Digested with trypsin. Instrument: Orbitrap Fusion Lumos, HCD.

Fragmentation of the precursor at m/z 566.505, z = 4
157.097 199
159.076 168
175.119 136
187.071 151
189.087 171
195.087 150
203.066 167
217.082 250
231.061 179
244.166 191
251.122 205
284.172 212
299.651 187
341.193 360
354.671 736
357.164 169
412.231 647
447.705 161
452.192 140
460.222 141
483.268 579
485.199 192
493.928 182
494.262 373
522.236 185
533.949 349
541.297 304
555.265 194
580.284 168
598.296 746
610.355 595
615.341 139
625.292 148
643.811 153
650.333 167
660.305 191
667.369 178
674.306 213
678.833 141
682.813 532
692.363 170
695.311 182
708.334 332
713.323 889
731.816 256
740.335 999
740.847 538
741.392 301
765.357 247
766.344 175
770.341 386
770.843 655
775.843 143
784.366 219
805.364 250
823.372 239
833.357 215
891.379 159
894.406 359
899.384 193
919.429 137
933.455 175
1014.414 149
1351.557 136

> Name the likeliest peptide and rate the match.
KMFDKGPDQTTDDADDAAGHK
Probability correct: 99%

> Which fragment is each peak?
{"284.17": "y2", "341.19": "y3", "412.23": "y4", "483.27": "y5", "598.30": "y6", "299.65": "y6^2", "713.32": "y7", "357.16": "y7^2", "784.37": "y8", "899.38": "y9", "1014.41": "y10", "522.24": "b4", "650.33": "b5", "919.43": "b8", "460.22": "b8^2", "625.29": "b11^2", "682.81": "b12^2", "775.84": "b14^2", "833.36": "b15^2", "580.28": "y6-18", "695.31": "y7-18", "766.34": "y8-18", "674.31": "b12-17^2", "731.82": "b13-17^2", "159.08": "int(DA-28)", "187.07": "int(DA)", "189.09": "int(TD-28)", "195.09": "int(GH)", "203.07": "int(DD-28)", "217.08": "int(TD)", "231.06": "int(DD)"}

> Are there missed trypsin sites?
After K1 and K5; 2 in total.

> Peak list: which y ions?
y2, y3, y4, y5, y6, y7, y8, y9 and y10.

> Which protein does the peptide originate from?
Regulatory-associated protein of mTOR (Rptor, Q8K4Q0), residues 928 to 948.

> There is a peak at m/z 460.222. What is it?
m/z 460.222 corresponds to b8^2, i.e. the first 8 residues (KMFDKGPD), charge 2+.